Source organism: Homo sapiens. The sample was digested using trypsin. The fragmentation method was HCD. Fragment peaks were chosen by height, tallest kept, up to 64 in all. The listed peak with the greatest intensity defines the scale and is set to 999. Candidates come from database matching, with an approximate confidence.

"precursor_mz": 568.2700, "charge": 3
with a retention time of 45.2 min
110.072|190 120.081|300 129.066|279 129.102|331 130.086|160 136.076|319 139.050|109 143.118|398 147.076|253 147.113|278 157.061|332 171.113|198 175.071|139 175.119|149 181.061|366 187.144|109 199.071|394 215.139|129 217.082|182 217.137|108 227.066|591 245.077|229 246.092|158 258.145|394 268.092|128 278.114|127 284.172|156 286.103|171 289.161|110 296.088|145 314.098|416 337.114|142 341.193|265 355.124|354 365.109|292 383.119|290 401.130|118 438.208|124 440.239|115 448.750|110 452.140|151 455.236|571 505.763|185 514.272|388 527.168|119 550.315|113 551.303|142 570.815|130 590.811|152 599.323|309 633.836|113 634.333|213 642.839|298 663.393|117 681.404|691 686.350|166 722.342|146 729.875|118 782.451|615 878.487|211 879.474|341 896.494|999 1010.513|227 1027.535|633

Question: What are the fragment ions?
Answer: 110.072: imm. H | 129.102: y1-H2O | 130.086: y1-NH3 | 143.118: int(GL-CO) | 147.076: int(SS-CO) | 147.113: y1 | 157.061: int(SS-H2O) | 171.113: int(GL) | 175.071: int(SS) | 187.144: int(TL-CO) | 215.139: int(TL) | 217.082: a2 | 227.066: b2-H2O | 245.077: b2 | 246.092: int(MN) | 258.145: int(SGL) | 284.172: y2 | 314.098: b3-H2O | 341.193: y3 | 401.130: b4-H2O | 438.208: y4-NH3 | 440.239: y8-NH3 2+ | 448.750: y8 2+ | 455.236: y4 | 505.763: y9-NH3 2+ | 514.272: y9 2+ | 570.815: y10 2+ | 590.811: y11-NH3 2+ | 599.323: y11 2+ | 633.836: y12-H2O 2+ | 642.839: y12 2+ | 681.404: y6 | 686.350: y13 2+ | 729.875: y14 2+ | 782.451: y7 | 878.487: y8-H2O | 879.474: y8-NH3 | 896.494: y8 | 1010.513: y9-NH3 | 1027.535: y9

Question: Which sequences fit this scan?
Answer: {"EDSSSGLMNTLLNGHK": "90%"}

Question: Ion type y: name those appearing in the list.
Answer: y1, y2, y3, y4, y6, y7, y8, y9, y10, y11, y12, y13 and y14.

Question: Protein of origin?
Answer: SWI/SNF-related matrix-associated actin-dependent regulator of chromatin subfamily E member 1-related (HMG20B, Q9P0W2), residues 158 to 173.

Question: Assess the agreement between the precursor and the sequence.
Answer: By calculation the m/z is 568.2737, which means an error of -6.5 ppm.